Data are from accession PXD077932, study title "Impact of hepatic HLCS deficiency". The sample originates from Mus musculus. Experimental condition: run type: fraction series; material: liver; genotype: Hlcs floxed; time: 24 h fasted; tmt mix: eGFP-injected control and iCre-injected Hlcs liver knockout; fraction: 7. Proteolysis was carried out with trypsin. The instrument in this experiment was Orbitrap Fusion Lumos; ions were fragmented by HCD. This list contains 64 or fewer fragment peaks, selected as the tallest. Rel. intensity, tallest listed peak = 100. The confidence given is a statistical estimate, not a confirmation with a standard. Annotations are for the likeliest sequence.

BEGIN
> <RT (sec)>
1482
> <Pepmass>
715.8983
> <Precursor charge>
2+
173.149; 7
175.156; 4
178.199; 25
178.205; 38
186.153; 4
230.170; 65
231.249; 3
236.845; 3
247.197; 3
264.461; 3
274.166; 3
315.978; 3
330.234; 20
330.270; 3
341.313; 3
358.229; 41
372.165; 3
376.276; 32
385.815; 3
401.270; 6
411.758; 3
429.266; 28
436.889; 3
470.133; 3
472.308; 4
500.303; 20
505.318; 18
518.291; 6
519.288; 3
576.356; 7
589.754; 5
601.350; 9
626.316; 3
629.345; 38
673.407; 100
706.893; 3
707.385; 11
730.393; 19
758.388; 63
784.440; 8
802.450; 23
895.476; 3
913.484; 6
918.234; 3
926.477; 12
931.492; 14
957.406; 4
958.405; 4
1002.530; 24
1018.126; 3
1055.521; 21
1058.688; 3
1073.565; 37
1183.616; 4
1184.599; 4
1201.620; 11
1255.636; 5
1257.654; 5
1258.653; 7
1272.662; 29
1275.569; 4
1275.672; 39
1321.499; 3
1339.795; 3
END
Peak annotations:
ion	m/z
y1 +K[TMT6plex]	376.28
y2 +E	505.32
y3 +A	576.36
y4 +P	673.41
y5 +E	802.45
y6 +E	931.49
y7 +A	1002.53
y8 +A	1073.57
b1 +[TMT6plex]-Q	358.23
b2 +A	429.27
b3 +A	500.30
b4 +E	629.35
b5 +E	758.39
b7 +PA	926.48
b8 +E	1055.52
y5-H2O	784.44
y6-H2O	913.48
a1	330.23
a2	401.27
a3	472.31
a4	601.35
a5	730.39
p-H2O(2+)	706.89
p-NH3(2+)	707.39
whole tag	230.17
Ranked matches:
  [TMT6plex]-QAAEEPAEK[TMT6plex] 99%
PTMs: a TMT 6/10/11-plex tag on the N-terminus and a TMT 6/10/11-plex tag on K9
Chemical formula: C56[13C]8H105N13[15N]2O21
Theoretical neutral mass: 1429.7819 Da
Species: Mus musculus
Measured neutral mass: 1429.782 Da
Termini: one end was not made by the enzyme
Order not fixed by the main ion series: none